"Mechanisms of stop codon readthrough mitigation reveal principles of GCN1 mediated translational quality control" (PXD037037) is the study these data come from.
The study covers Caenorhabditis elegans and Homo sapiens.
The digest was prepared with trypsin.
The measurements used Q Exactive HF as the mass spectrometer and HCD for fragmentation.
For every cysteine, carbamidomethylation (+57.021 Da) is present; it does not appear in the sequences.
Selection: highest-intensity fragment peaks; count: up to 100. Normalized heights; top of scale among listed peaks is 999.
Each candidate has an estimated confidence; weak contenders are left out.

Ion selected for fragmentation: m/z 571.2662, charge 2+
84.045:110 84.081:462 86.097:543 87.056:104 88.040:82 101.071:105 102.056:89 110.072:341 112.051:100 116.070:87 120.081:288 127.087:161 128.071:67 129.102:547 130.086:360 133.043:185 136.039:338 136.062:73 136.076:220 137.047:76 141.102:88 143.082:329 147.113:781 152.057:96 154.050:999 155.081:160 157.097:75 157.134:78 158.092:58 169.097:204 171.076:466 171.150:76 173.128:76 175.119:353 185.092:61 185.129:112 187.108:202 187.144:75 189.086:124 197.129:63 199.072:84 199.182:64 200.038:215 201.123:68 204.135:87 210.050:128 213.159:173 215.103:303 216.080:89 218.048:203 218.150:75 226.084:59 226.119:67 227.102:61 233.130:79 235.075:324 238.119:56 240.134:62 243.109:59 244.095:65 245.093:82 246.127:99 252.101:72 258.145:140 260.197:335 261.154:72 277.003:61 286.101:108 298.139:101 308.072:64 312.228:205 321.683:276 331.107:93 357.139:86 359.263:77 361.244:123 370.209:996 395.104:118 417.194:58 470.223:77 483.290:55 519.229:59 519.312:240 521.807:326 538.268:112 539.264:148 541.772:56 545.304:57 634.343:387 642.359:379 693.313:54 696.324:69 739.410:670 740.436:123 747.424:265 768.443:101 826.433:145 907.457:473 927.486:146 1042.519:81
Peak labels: {"Imm-K-NH3": 84.081, "Imm-L/I": 86.097, "Imm-D": 88.040, "y1-H2O": 129.102, "y1-NH3": 130.086, "Imm-C(cam)": 133.043, "y1": 147.113, "b2-CH4SO": 171.076, "b2": 235.075, "y2": 260.197, "b3-CH4SO": 331.107, "y3": 361.244, "b3": 395.104, "y9-NH3 2+": 519.229, "y5": 519.312, "parent-CH4SO 2+": 539.264, "y6": 634.343, "y7": 747.424, "y8": 907.457}
Shortlist:
1. SM(ox)CLDGTTLK (prob. 99%)
Mods: oxidation on M2
Monoisotopic mass: 1140.5155 Da
Explained intensity: 33%
Backbone bonds with an ion: 7 of 9
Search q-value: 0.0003
Species: Caenorhabditis elegans
Probably co-isolated: VDTSPPAAVER [z=2] - y1 175.119, b2 215.103, y5 545.304, y6 642.359, y7 739.410, y9 927.486, y10 1042.519